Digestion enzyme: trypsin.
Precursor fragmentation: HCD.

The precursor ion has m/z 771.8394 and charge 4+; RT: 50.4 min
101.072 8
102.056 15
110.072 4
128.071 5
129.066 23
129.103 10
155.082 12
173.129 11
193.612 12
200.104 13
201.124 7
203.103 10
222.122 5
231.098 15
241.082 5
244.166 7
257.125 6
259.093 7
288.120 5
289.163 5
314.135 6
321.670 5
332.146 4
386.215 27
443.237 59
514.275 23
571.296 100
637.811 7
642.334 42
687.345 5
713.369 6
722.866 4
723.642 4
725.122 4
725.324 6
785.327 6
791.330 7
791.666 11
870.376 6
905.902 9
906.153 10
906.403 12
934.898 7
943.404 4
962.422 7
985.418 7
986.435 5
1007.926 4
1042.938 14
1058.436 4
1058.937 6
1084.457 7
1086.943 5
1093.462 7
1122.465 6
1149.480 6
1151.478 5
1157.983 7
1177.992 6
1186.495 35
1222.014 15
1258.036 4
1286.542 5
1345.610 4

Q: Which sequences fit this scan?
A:
  AGAGDEADDERSELSHVETDTEGAAGAGPGGR (99%)

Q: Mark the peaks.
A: 571.30 (y7) | 443.24 (y5) | 642.33 (y8) | 1186.50 (b23++) | 386.22 (y4) | 129.07 (b2) | 514.28 (y6) | 102.06 (E immonium) | 1222.01 (b24++) | 231.10 (internal ET) | 1042.94 (b20++) | 200.10 (b3) | 155.08 (internal GP) | 193.61 (y4++) | 791.67 (b23+++ iso1) | 173.13 (internal LS-CO) | 203.10 (internal ET-CO) | 101.07 (a2) | 1157.98 (b22++) | 201.12 (internal LS) | 1084.46 (b21-H2O++) | 791.33 (b23+++) | 934.90 (b18++) | 1093.46 (b21++) | 985.42 (b19++) | 962.42 (y29+++) | 1149.48 (b22-NH3++) | 713.37 (y9) | 257.13 (b4) | 870.38 (b17++) | 1177.99 (b23-NH3++) | 321.67 (y8++) | 288.12 (internal TEG) | 289.16 (y3) | 222.12 (y5++) | 110.07 (H immonium) | 1345.61 (y15)

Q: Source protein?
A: Rho GTPase-activating protein 23 (ARHGAP23, Q9P227), residues 1269 to 1300.

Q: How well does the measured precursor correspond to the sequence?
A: The mass error is -0.5 ppm, as the calculated m/z is 771.8398.